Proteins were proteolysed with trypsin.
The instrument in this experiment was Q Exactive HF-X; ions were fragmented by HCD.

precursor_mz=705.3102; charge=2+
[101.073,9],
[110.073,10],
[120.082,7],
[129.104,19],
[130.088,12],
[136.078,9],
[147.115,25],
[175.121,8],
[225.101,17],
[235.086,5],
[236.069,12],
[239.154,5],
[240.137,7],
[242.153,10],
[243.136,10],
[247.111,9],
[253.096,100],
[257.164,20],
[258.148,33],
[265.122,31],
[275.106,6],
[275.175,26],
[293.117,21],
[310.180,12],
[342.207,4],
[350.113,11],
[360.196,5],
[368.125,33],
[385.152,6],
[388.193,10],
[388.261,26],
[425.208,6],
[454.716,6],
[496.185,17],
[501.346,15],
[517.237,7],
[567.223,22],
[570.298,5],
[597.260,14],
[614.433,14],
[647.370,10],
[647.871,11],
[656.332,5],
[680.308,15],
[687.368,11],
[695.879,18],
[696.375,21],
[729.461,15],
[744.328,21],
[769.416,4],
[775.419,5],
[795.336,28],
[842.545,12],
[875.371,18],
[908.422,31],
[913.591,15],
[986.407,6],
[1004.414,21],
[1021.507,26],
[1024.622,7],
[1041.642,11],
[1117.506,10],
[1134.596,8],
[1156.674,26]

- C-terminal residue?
  Lysine, K.

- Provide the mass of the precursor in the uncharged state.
  It comes to 1408.606 Da, via (m/z − 1.00728) × 2.

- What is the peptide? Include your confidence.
  1. EYIEMFGDDYK (confidence 0.99)

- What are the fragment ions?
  {"120.082": "imm(F)", "129.104": "y1-H2O", "130.088": "y1-NH3", "136.078": "imm(Y)", "147.115": "y1", "265.122": "a2", "275.106": "b2-H2O", "293.117": "b2", "310.180": "y2", "388.193": "b3-H2O", "425.208": "y3", "517.237": "b4-H2O", "597.260": "y5", "744.328": "y6", "875.371": "y7", "986.407": "y8-H2O", "1004.414": "y8", "1117.506": "y9"}
Likely co-fragmented peptide: DHDQAIDILLQK, 2+, precursor 704.89. Ions: b2 253.096, y2 275.175, b3 368.125, y3 388.261, b4 496.185, y4 501.346, b5 567.223, y5 614.433, b6 680.308, y6 729.461, b7 795.336, y7 842.545, b8 908.422, b9 1021.507, y9 1041.642, b10 1134.596, y10 1156.674